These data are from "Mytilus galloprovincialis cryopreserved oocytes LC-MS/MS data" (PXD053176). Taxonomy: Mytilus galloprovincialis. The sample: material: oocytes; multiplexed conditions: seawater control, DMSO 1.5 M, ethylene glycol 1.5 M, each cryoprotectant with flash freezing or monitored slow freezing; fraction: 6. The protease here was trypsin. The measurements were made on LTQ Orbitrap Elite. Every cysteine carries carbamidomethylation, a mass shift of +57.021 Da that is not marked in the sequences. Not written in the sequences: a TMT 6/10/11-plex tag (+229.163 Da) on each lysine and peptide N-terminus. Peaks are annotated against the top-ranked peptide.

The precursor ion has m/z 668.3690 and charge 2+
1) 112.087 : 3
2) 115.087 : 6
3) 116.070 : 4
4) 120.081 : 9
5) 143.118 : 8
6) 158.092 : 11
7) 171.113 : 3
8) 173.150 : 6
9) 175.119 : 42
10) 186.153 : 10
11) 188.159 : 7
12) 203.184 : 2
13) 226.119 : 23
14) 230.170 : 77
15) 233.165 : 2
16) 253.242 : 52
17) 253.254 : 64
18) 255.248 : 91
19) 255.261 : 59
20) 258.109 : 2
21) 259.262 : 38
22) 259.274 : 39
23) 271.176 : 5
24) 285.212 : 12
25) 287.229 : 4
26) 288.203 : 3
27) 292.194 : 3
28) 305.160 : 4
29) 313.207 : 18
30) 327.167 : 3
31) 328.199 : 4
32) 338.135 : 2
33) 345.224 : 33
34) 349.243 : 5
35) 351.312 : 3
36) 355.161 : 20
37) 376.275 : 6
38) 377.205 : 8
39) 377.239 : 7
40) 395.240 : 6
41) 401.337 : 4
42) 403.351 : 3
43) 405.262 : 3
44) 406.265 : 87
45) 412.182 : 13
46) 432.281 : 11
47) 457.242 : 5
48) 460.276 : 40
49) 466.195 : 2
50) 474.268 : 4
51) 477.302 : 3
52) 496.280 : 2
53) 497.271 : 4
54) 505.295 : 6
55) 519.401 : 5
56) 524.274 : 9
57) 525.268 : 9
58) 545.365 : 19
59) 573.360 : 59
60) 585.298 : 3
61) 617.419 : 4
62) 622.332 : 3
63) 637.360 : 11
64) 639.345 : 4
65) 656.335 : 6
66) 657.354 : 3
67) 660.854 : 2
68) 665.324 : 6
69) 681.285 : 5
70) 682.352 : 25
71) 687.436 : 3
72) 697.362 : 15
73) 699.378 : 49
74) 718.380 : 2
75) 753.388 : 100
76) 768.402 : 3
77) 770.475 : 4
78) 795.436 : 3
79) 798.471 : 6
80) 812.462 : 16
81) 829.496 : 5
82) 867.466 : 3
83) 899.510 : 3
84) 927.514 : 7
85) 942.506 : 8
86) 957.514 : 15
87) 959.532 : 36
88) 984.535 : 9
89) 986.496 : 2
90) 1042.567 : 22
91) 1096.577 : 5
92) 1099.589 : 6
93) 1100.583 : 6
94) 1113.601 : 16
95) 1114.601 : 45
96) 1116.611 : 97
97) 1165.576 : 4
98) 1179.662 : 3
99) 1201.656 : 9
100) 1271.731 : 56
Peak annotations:
m/z 175.119: y1
m/z 288.203: y2
m/z 345.224: y3
m/z 474.268: y4
m/z 699.378: y6
m/z 812.462: y7
m/z 959.532: y8
m/z 377.205: b1
m/z 524.274: b2
m/z 637.360: b3
m/z 158.092: y1-NH3
m/z 271.176: y2-NH3
m/z 328.199: y3-NH3
m/z 457.242: y4-NH3
m/z 585.298: y5-NH3
m/z 682.352: y6-NH3
m/z 795.436: y7-NH3
m/z 942.506: y8-NH3
m/z 460.276: b2-CH4SO
m/z 573.360: b3-CH4SO
m/z 798.471: b5-CH4SO
m/z 927.514: b6-CH4SO
m/z 984.535: b7-CH4SO
m/z 496.280: a2
m/z 112.087: imm R-NH3
m/z 120.081: imm F
m/z 230.170: intact tag
Top candidate: M[Oxidation]FLPQEGIR, 99%
Modifications: oxidation on M1; Calculated monoisotopic mass: 1334.7219 Da; Precursor error: +1.1 ppm; Matched intensity: 30%; Bond coverage: 7 of 8; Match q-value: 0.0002; Source protein: Vitellogenin (MGAL_10B083961, A0A8B6F3S5); Organism: Mytilus galloprovincialis; Precursor neutral mass: 1334.723 Da